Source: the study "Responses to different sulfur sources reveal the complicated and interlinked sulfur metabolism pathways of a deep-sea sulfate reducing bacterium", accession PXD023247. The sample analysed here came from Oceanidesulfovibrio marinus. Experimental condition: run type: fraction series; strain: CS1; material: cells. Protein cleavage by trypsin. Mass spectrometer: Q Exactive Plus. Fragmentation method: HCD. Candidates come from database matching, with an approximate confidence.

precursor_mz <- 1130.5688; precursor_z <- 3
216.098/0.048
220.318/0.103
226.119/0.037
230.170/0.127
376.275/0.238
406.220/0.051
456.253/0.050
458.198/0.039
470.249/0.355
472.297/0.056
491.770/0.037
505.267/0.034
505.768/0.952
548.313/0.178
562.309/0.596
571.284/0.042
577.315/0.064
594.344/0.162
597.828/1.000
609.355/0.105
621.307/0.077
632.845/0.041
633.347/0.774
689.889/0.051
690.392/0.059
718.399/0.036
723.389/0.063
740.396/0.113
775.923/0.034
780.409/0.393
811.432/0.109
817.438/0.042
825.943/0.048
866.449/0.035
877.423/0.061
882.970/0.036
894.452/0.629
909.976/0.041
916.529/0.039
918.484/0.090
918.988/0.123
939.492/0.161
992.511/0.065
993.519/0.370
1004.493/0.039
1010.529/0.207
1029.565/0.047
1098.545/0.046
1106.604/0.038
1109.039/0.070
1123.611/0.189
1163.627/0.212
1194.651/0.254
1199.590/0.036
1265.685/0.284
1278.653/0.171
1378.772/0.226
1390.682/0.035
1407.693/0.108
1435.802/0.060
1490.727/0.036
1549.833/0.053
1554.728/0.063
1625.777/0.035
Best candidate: (tmt)-IEHMAQALAAIGNTNAM(ox)EDGLVNGEW(diox)K(tmt)
Probability correct: 90%
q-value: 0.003; Protein: HEAT repeat domain-containing protein (DQK91_12870, A0A6P1ZFV3); Protein positions: 313-339; Organism: Oceanidesulfovibrio marinus; Precursor neutral mass: 3388.685 Da; Stretches of unproven order: I1-E2
Fragment annotation: 216.098 [int(NT)] | 230.170 [cleaved tag] | 376.275 [y1] | 406.220 [b5++] | 470.249 [b6++] | 472.297 [b2] | 505.768 [b7++] | 562.309 [b8++] | 577.315 [y2-NH3] | 594.344 [y2] | 597.828 [b9++] | 609.355 [b3] | 633.347 [b10++] | 689.889 [b11++] | 690.392 [b11++ iso1] | 718.399 [b12++] | 723.389 [y3] | 740.396 [b4] | 780.409 [y4] | 811.432 [b5] | 817.438 [b14-NH3++] | 825.943 [b14++] | 877.423 [y5-NH3] | 882.970 [b15++] | 894.452 [y5] | 909.976 [b16-NH3++] | 918.484 [b16++] | 918.988 [b16++ iso1] | 939.492 [b6] | 992.511 [b7-H2O] | 993.519 [y6] | 1010.529 [b7] | 1106.604 [y7] | 1123.611 [b8] | 1163.627 [y8] | 1194.651 [b9] | 1265.685 [b10] | 1278.653 [y9] | 1378.772 [b11] | 1407.693 [y10] | 1435.802 [b12] | 1490.727 [y11-CH4SO] | 1549.833 [b13] | 1554.728 [y11] | 1625.777 [y12]